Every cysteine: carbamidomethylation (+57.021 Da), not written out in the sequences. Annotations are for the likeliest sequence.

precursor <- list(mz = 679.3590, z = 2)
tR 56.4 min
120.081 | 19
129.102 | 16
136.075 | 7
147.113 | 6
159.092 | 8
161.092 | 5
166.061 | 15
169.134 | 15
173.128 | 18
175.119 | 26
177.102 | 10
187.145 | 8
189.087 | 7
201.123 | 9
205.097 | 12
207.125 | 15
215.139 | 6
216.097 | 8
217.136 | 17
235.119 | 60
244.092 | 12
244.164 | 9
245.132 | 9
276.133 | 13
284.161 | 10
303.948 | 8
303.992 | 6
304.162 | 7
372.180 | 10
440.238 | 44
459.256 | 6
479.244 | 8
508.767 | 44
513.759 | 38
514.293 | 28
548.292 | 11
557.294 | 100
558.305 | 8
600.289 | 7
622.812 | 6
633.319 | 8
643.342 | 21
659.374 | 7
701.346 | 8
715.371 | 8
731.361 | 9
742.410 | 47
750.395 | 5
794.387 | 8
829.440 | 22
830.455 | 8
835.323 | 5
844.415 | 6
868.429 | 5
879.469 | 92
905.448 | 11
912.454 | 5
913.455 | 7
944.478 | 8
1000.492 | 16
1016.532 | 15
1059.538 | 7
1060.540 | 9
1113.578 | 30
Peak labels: 175.119 [y1 +R]; 304.162 [y2 +E]; 514.293 [y4 +PL]; 643.342 [y5 +E]; 742.410 [y6 +V]; 879.469 [y7 +H]; 440.238 [y7^2+]; 1016.532 [y8 +H]; 508.767 [y8^2+]; 1113.578 [y9 +P]; 557.294 [y9^2+]; 622.812 [y10^2+ +M]; 245.132 [b2 +LM]; 479.244 [b4 +PH]; 715.371 [b6 +HV]; 844.415 [b7 +E]; 548.292 [y9-H2O^2+]; 217.136 [a2]; 207.125 [internal PH-CO]; 235.119 [internal PH]; 372.180 [internal PHH]; 600.289 [internal PHHVE]
Assignment: LMPHHVEPLER (confidence 0.99)
Modifications: none | Formula: C60H96N18O16S | Monoisotopic mass: 1356.6972 Da | Precursor mass error: +4.6 ppm | Backbone bonds with an ion: 9 of 10 | From protein: Serpin H1 (SERPINH1, P50454) | Taxon: Homo sapiens

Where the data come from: Sample organism: Homo sapiens. Conditions of this sample: strain: RD cell line; EV-A71 strain H; material: cells; medium: DMEM with 2% FBS; treatment: EV-A71 infection + vehicle (PBS); dose: MOI 0.01; time: 24 h. Peptides were generated by digestion with trypsin. Run on Q Exactive HF, fragmented with HCD.